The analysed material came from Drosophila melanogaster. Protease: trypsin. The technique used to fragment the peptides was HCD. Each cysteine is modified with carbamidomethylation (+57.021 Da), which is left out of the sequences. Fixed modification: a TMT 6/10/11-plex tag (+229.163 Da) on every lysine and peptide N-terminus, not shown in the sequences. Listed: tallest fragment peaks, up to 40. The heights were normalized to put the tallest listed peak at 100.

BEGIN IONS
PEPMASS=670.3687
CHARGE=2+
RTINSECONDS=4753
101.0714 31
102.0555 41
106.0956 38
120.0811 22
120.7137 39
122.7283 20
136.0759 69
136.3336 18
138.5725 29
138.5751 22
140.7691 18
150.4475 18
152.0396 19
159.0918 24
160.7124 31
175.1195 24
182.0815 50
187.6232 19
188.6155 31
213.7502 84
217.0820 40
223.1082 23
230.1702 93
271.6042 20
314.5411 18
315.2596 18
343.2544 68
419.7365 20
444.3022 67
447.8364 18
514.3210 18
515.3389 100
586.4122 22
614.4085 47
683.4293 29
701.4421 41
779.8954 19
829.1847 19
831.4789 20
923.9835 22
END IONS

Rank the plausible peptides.
LTAVSEQLSY
Chance of being right: 99%

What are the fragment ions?
  515.3389 b3
  230.1702 intact tag
  136.0759 Imm-Y
  343.2544 b1
  444.3022 b2
  182.0815 y1
  614.4085 b4
  102.0555 Imm-E
  701.4421 b5
  101.0714 Imm-Q
  683.4293 b5-H2O
  586.4122 a4
  315.2596 a1